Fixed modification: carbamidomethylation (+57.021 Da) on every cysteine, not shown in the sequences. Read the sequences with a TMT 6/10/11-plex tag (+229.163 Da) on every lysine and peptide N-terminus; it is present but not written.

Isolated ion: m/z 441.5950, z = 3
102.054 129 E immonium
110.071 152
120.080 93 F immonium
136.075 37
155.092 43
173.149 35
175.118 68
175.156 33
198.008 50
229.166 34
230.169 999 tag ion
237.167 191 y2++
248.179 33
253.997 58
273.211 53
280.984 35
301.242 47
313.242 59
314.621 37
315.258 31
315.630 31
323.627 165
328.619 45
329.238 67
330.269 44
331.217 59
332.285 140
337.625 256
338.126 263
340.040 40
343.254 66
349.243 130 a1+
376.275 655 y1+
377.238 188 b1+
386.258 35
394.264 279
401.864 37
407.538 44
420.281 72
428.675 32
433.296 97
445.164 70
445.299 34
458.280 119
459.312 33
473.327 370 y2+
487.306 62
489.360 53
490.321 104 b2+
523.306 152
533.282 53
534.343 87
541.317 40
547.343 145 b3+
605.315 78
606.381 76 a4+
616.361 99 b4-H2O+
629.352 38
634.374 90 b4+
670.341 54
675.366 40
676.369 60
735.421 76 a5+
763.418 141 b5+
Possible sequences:
1. FLGSESPK (confidence 99%)
Modifications: only the fixed ones
Formula: C55[13C]8H101N11[15N]2O17
Mass error: -1.2 ppm
Explained intensity: 50%
Cleavages seen: 7 of 7
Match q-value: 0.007
Protein: FAST kinase domain-containing protein 4 (TBRG4, A0ABI7XE59)
Position in protein: 438-445
Organism: Felis catus
Neutral mass: 1321.763 Da
Residues the ladder does not order: none

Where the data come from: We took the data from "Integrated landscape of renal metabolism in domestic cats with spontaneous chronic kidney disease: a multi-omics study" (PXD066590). The sample was sourced from Felis catus. Conditions of this sample: material: kidney cortex. Digestion was done with trypsin. Run on Orbitrap Fusion Lumos.